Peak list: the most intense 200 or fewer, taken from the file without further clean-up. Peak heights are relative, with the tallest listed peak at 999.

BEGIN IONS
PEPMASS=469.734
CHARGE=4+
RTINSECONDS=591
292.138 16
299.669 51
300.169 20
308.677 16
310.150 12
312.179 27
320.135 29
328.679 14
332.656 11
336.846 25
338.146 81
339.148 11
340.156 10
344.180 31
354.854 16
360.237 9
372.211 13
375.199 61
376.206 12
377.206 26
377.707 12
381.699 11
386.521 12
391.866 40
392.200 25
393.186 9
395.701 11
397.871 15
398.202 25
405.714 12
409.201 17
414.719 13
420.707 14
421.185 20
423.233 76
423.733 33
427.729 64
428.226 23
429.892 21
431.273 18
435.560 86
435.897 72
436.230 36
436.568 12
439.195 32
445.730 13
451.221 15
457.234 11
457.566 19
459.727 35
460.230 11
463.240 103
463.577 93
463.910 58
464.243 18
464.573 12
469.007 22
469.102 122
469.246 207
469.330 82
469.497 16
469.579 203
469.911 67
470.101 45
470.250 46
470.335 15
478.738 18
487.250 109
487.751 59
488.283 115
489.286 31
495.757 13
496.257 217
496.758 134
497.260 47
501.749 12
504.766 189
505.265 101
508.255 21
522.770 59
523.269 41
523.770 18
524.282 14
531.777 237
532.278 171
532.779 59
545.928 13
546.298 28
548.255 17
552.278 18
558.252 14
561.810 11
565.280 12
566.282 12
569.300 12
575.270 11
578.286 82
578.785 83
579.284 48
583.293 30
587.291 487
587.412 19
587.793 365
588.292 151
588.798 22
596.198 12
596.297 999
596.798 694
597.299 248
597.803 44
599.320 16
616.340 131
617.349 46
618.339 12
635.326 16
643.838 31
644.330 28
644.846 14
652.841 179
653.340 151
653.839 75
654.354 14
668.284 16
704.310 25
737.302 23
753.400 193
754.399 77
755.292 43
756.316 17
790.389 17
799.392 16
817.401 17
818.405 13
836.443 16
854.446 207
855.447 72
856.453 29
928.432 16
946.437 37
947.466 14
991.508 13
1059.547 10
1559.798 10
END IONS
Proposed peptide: GALHEC[+57.0215]SIYGNKDAGKR
Estimated confidence: 0.90
Bond coverage: 8 of 16
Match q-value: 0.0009
Protein's organism: Myxococcus xanthus
Fragment matches: [(336.846, "y(9)^3"), (360.237, "y(3)"), (414.719, "y(8)-17^2"), (423.233, "y(8)^2"), (423.733, "y(8)^2 isotope"), (431.273, "y(4)"), (495.757, "y(9)-18^2"), (496.257, "y(9)-17^2"), (496.758, "y(9)-17^2 isotope"), (497.260, "y(9)-17^2 2nd isotope"), (504.766, "y(9)^2"), (505.265, "y(9)^2 isotope"), (508.255, "b(5)"), (546.298, "y(5)"), (583.293, "y(15)^3"), (668.284, "b(6)"), (737.302, "b(7)-18")]
Apparently also in the isolation window: TLEAHTHQLEAR [z=3] - b(3) 344.180, y(3) 375.199, y(4) 488.283, b(5) 552.278, y(5) 616.340, y(6) 753.400, b(7) 790.389, y(7) 854.446, y(8) 991.508

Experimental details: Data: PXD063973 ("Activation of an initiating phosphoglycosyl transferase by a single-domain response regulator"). Species of origin: Myxococcus xanthus DK 1622. Sample details: strain: DK1622 background; material: cells. enzyme=trypsin. Acquired on Orbitrap Exploris 480 with HCD.